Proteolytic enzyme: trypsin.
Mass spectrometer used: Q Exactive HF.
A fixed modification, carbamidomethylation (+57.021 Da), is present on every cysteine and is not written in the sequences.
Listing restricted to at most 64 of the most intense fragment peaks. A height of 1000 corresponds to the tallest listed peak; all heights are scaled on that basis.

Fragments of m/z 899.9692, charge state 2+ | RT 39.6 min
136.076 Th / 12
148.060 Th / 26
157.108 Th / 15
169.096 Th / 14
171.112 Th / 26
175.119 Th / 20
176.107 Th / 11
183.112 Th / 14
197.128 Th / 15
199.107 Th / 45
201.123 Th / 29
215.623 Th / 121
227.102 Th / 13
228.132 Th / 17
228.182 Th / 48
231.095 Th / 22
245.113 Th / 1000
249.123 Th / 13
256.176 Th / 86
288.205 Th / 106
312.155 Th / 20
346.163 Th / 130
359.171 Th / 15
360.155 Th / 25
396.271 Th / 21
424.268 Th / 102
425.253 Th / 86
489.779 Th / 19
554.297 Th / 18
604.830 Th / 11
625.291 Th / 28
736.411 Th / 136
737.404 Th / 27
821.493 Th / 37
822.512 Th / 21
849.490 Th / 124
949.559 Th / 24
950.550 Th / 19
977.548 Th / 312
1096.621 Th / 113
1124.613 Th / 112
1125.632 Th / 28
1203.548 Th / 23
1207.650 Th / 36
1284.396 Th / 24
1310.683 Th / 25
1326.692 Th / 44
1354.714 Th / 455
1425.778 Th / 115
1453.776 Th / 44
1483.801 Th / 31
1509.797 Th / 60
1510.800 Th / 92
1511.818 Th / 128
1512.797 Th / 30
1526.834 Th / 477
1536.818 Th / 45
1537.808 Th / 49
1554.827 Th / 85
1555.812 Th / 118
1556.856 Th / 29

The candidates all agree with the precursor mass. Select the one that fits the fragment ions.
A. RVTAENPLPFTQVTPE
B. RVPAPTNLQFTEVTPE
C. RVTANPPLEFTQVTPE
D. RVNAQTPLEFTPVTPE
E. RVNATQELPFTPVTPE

Answer: B

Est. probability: 99%
Peaks accounted for: 148.060: y_1, 169.096: internal-PA, 171.112: internal-PT-CO, 183.112: internal-VT-H2O, 197.128: internal-VP, 199.107: internal-PT, 201.123: internal-VT, 227.102: y_2-H2O, 228.132: internal-NL, 228.182: a_2, 245.113: y_2, 249.123: internal-FT, 256.176: b_2, 346.163: y_3, 396.271: a_4, 424.268: b_4, 425.253: b_8++, 554.297: b_10-NH3++, 604.830: b_11-NH3++, 736.411: b_7, 821.493: a_8, 849.490: b_8, 949.559: a_9, 977.548: b_9, 1096.621: a_10, 1124.613: b_10, 1207.650: b_11-H2O, 1354.714: b_12, 1425.778: a_13, 1453.776: b_13, 1526.834: a_14, 1536.818: b_14-H2O, 1537.808: b_14-NH3, 1554.827: b_14